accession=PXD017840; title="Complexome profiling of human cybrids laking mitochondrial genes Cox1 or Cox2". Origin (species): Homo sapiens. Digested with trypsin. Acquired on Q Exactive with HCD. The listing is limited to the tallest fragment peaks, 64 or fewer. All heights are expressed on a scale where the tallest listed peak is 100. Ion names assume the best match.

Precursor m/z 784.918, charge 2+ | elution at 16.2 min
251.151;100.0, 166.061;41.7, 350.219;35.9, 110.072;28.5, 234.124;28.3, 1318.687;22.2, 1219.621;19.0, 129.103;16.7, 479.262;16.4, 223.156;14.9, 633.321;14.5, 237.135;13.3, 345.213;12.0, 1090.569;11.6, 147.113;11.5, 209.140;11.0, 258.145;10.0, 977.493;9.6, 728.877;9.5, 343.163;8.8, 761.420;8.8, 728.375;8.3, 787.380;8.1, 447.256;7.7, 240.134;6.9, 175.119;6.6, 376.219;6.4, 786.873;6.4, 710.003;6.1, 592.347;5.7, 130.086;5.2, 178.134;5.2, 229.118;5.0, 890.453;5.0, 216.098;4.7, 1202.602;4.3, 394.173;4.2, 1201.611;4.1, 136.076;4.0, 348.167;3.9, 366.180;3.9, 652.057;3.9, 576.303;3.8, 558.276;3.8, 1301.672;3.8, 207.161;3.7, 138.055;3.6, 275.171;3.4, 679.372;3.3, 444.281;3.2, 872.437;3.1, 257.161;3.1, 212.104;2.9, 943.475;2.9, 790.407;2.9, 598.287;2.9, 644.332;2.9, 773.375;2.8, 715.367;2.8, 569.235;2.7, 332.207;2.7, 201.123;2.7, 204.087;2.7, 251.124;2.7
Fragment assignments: {"imm(H)": 110.072, "y1-H2O+": 129.103, "y1-NH3+": 130.086, "y1+": 147.113, "internal LS": 201.123, "internal HV-CO": 209.140, "a2+": 223.156, "internal VE": 229.118, "internal HV": 237.135, "b2+": 251.151, "y2-H2O+": 257.161, "y2-NH3+": 258.145, "y2+": 275.171, "b3-H2O+": 332.207, "internal HVE-H2O": 348.167, "b3+": 350.219, "internal HVE": 366.180, "y3+": 376.219, "y4+": 447.256, "b4+": 479.262, "y5+": 576.303, "b5+": 592.347, "y6+": 633.321, "b6+": 679.372, "y13++": 728.375, "y13++ isotope": 728.877, "y7+": 761.420, "b7-H2O+": 790.407, "y8-H2O+": 872.437, "y8+": 890.453, "y9+": 977.493, "y10+": 1090.569, "y11-H2O+": 1201.611, "y11-NH3+": 1202.602, "y11+": 1219.621, "y12-NH3+": 1301.672, "y12+": 1318.687}
Leading candidate: IHVELSEKGEATQK
Chance of being right: 99%
Chemical formula: C67H113N19O24
Monoisotopic mass: 1567.8206 Da
Explained intensity: 70%
Measured neutral mass: 1567.821 Da